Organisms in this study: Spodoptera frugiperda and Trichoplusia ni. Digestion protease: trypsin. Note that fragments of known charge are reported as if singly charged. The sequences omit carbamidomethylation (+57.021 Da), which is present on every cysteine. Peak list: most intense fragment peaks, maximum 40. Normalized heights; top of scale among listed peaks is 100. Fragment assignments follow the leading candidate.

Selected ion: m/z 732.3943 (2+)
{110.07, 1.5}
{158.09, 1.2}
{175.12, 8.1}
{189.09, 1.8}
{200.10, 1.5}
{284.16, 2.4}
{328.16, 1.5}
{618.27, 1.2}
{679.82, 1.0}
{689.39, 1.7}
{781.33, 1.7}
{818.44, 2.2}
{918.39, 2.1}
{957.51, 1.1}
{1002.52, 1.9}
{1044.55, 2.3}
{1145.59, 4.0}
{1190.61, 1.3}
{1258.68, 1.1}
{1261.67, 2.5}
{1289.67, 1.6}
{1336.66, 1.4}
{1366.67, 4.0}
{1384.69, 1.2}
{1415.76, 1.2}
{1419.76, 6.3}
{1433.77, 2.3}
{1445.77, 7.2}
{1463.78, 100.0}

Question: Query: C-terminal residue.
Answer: R (arginine).

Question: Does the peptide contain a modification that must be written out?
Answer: No reportable modification.

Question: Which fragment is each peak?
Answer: {"158.09": "y1-NH3", "175.12": "y1", "189.09": "b2", "284.16": "b3-H2O", "689.39": "y6", "818.44": "y7", "957.51": "y8-NH3", "1002.52": "b9", "1044.55": "y9-NH3", "1145.59": "y10-NH3", "1190.61": "b11", "1258.68": "y11-NH3", "1261.67": "a12", "1289.67": "b12", "1463.78": "prec"}

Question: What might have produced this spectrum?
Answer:
- STITSREVQTSVR (99%)